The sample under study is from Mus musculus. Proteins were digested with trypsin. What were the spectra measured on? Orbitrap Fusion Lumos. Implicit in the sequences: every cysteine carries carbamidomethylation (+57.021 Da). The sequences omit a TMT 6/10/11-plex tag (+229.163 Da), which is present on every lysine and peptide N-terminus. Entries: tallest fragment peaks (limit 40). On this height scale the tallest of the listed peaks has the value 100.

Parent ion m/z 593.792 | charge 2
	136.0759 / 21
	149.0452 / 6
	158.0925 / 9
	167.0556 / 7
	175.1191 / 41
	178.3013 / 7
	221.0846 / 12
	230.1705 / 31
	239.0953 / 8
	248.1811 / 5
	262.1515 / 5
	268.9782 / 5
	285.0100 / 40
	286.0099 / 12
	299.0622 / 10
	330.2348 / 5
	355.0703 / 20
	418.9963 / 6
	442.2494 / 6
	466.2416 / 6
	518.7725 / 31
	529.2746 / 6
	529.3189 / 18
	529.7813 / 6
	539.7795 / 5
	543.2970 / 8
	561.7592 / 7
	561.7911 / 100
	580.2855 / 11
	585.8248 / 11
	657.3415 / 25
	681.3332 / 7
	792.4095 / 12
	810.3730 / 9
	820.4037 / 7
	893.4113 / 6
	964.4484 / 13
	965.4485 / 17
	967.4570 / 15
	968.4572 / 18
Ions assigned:
175.12  y1 +R
466.24  y3 +YQ
580.29  y4 +N
681.33  y5 +T
810.37  y6 +E
158.09  y1-NH3
442.25  b2-CH4SO
543.30  b3-CH4SO
657.34  b4-CH4SO
820.40  b5-CH4SO
561.79  precursor-CH4SO++
136.08  imm(Y)
230.17  intact tag
Peptide matches:
#1 M[Oxidation]ETNYQR 0.99
Modified residues: oxidation on M1 | Explained intensity: 47% | Bond coverage: 5 of 6 | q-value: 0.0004 | Source protein: Elongator complex protein 1 (Elp1, Q7TT37) | Taxon: Mus musculus | Neutral mass: 1185.569 Da | Stretches of unproven order: Y5-Q6